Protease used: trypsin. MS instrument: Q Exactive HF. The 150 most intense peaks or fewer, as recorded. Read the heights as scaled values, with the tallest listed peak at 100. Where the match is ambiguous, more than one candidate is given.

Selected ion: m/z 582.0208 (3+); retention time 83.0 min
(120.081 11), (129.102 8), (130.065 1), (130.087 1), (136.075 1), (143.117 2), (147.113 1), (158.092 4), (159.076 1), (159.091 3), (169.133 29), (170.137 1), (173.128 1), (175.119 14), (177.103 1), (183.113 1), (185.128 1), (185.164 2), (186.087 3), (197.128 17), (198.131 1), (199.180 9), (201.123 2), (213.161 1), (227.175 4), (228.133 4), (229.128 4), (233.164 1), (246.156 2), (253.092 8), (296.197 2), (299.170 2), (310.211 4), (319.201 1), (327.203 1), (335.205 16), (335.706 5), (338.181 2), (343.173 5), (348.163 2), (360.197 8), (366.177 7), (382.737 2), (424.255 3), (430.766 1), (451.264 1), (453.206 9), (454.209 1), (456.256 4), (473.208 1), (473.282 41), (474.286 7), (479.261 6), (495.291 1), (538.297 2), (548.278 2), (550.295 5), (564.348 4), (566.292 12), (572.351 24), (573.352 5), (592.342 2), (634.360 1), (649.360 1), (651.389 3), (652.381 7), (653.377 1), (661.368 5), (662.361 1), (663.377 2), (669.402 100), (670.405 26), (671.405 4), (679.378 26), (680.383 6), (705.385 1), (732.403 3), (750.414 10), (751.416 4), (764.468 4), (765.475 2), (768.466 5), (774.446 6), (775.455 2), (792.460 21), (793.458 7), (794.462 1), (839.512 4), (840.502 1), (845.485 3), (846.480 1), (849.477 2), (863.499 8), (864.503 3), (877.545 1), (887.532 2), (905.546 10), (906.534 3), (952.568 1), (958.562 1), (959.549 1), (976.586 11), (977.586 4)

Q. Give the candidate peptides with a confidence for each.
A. LISIHDLLAVPVLNAR
Match confidence: firm, 98%

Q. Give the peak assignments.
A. 158.092 y1-NH3; 169.133 int(VP-CO); 170.137 int(VP-CO) 13C; 173.128 int(IS-CO); 175.119 y1; 183.113 int(IS-H2O); 185.128 int(LA); 185.164 int(VL-CO); 186.087 int(NA); 197.128 int(VP); 198.131 int(VP) 13C; 199.180 a2; 201.123 int(IS); 213.161 int(VL); 227.175 b2; 228.133 int(LN); 229.128 y2-NH3; 246.156 y2; 253.092 int(HD); 296.197 b3-H2O; 299.170 int(LNA); 310.211 int(PVL); 327.203 int(VLN); 335.205 y6++; 335.706 y6++ 13C; 338.181 int(SIH); 343.173 y3-NH3; 360.197 y3; 366.177 int(IHD); 424.255 int(PVLN); 451.264 int(ISIH); 453.206 int(SIHD); 454.209 int(SIHD) 13C; 456.256 y4-NH3; 473.282 y4; 474.286 y4 13C; 479.261 int(IHDL); 495.291 int(PVLNA); 564.348 b5; 572.351 y5; 573.352 y5 13C; 652.381 y6-NH3; 661.368 b6-H2O; 669.402 y6; 670.405 y6 13C; 671.405 y6 13C2; 679.378 b6; 680.383 b6 13C; 764.468 a7; 765.475 a7 13C; 768.466 y7; 774.446 b7-H2O; 775.455 b7-H2O 13C; 792.460 b7; 793.458 b7 13C; 794.462 b7 13C2; 839.512 y8; 877.545 a8; 887.532 b8-H2O; 905.546 b8; 958.562 b9-H2O; 976.586 b9; 977.586 b9 13C

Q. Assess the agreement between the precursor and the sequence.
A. The m/z calculates to 582.0208, so the error is -0.1 ppm.

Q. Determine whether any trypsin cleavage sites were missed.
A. Count: 0.

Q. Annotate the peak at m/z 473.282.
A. Peak m/z 473.282 -> y4: the last 4 residues (LNAR), charge 1+.

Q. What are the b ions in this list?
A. b2, b5, b6, b7, b8 and b9.